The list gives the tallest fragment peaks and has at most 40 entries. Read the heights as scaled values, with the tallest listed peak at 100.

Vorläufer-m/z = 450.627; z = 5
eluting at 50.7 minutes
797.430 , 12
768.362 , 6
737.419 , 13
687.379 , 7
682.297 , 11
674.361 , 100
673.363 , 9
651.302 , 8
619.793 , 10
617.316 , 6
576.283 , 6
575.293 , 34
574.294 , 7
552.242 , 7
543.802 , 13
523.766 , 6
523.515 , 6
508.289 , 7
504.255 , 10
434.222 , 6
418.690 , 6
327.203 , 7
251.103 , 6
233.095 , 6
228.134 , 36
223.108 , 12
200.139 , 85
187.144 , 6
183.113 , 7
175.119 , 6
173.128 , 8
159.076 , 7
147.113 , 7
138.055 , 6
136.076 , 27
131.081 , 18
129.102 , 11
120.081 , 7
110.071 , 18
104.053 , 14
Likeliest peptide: SAAGDAHLGHVFTDGPADKGGLR
Confidence: 60%
Other candidates: none
Neutral mass: 2248.099 Da
Ions assigned: 110.07 is imm. H, 120.08 is imm. F, 131.08 is a(2), 159.08 is b(2), 175.12 is y(1), 617.32 is y(12) 2+

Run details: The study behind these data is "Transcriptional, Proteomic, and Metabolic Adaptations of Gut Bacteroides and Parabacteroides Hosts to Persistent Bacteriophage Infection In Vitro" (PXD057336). Proteolysis was carried out with trypsin. MS/MS on Orbitrap Exploris 480, fragmentation by HCD.